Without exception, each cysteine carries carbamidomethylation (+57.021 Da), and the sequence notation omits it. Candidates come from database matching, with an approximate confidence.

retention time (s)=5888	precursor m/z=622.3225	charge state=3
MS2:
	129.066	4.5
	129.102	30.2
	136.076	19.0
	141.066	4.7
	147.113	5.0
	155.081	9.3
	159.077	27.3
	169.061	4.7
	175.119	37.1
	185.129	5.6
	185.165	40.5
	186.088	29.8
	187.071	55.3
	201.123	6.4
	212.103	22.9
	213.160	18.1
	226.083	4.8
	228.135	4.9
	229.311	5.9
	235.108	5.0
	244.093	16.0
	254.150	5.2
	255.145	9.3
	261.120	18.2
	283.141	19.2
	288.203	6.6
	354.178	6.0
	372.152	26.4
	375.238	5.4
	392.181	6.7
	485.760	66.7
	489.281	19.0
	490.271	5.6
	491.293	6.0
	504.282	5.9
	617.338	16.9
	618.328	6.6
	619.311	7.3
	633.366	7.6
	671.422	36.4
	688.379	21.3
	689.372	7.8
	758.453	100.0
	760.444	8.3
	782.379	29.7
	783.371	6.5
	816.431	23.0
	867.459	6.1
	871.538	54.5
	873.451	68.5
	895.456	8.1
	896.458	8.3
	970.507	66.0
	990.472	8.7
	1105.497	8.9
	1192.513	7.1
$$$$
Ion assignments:
* 175.119 = y(1) +R
* 288.203 = y(2) +L
* 375.238 = y(3) +S
* 489.281 = y(4) +N
* 617.338 = y(5) +Q
* 688.379 = y(6) +A
* 816.431 = y(8) +GA
* 873.451 = y(9) +G
* 970.507 = y(10) +P
* 485.760 = y(10)(2+)
* 490.271 = b(4)
* 619.311 = b(5) +E
* 782.379 = b(6) +Y
* 895.456 = b(7) +I
* 235.108 = a(2)
* 867.459 = a(7)
* 186.088 = internal GGA
* 212.103 = internal PGG
* 283.141 = internal PGGA
* 354.178 = internal PGGAA
* 392.181 = internal VEY
* 504.282 = internal FKVE
* 136.076 = Imm-Y
* 896.458 = b(7) iso1
Top hit: DFKVEYIPGGAAQNSLR [0.99]
Mods: none | Chemical formula: C83H129N23O26 | Mass error: -1.2 ppm | Explained intensity: 48% | Bond coverage: 12 of 16 | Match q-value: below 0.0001 | Residues the ladder does not order: D1-V4, G10-A11
Looks chimeric with: DAGQISGLNVLR (2+), giving b(2) 187.071, b(3) 244.093, b(4) 372.152, y(6) 671.422, y(7) 758.453, y(8) 871.538

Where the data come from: The sample originates from Caenorhabditis elegans. Conditions of this sample: material: whole animals, neuronal proteins labelled by TurboID; genotype: pan-neuronal pkc-1(A160E) gain of function; pan-neuronal TurboID; time: young adult; extract: streptavidin-enriched proteins, total peptides. Digest: trypsin. Instrument: Q Exactive HF; fragmentation: HCD.